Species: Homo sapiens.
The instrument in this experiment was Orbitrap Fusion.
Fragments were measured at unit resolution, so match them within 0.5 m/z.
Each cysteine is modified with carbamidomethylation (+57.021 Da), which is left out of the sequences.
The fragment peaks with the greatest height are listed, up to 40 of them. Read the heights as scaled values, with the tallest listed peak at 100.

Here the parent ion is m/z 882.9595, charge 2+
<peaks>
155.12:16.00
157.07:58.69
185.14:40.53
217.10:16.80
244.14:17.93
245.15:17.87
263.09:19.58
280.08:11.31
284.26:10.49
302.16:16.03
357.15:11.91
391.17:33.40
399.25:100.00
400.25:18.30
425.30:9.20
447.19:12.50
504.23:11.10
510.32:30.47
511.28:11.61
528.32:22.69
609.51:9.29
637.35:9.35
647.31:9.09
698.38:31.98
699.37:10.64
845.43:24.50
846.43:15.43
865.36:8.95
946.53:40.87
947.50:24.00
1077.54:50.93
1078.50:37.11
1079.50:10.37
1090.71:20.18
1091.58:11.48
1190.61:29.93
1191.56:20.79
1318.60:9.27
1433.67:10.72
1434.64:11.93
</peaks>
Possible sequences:
- AIFDQLMTFGIEPFK(+8.01) (0.99)
Molecular formula: C78[13C]6H125N15[15N]2O22S; Theoretical neutral mass: 1763.9048 Da; Mass error: -0.2 ppm; From protein: Condensin complex subunit 3 (NCAPG, Q9BPX3); Residues: 644-658; Neutral mass: 1763.904 Da; Order not fixed by the main ion series: A1-I2, G10-I11
Fragment matches: y1 at 155.12, a2 at 157.07, b2 at 185.14, y2-H2O at 284.26, y2 at 302.16, y3 at 399.25, y3 isotope at 400.25, b4 at 447.19, y4 at 528.32, y6 at 698.38, y6 isotope at 699.37, y7 at 845.43, y7 isotope at 846.43, y8 at 946.53, y8 isotope at 947.50, y9 at 1077.54, y9 isotope at 1078.50, y10 at 1190.61, y10 isotope at 1191.56, y11 at 1318.60, y12 at 1433.67, y12 isotope at 1434.64